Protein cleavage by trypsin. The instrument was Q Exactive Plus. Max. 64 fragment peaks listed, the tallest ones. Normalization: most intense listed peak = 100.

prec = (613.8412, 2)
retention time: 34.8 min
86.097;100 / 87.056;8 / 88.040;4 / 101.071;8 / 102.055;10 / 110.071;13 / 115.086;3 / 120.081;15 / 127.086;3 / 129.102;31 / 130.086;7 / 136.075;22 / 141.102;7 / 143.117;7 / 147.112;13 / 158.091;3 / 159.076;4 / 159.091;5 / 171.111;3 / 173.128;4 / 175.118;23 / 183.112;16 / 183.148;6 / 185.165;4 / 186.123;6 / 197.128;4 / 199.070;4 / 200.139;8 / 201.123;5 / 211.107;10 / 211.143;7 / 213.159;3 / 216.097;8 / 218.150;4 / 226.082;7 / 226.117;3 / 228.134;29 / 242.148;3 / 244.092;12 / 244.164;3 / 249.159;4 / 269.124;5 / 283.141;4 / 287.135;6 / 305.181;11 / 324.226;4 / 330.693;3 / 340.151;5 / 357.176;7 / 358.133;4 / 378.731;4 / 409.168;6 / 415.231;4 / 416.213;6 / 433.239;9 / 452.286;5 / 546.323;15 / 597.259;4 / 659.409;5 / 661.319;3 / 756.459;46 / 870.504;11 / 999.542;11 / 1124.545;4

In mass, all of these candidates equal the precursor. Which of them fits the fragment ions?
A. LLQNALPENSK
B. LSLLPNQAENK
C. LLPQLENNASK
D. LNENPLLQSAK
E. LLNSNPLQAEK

Candidate D.

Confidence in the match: confident
Annotated peaks: immonium L/I = 86.097, immonium N = 87.056, immonium Q = 101.071, immonium E = 102.055, y_1-H2O = 129.102, y_1-NH3 = 130.086, y_1 = 147.112, int. SA = 159.076, int. PL-CO = 183.148, a_2 = 200.139, y_2-NH3 = 201.123, b_2-NH3 = 211.107, int. PL = 211.143, int. QS = 216.097, y_2 = 218.150, int. NE-H2O = 226.082, b_2 = 228.134, int. LQ = 242.148, int. NE = 244.092, int. QSA-H2O = 269.124, int. QSA = 287.135, y_3 = 305.181, int. PLL = 324.226, b_3-NH3 = 340.151, b_3 = 357.176, int. NEN = 358.133, y_7++ = 378.731, y_4-H2O = 415.231, y_4-NH3 = 416.213, y_4 = 433.239, int. PLLQ = 452.286, y_5 = 546.323, y_6 = 659.409, y_7 = 756.459, y_8 = 870.504, y_9 = 999.542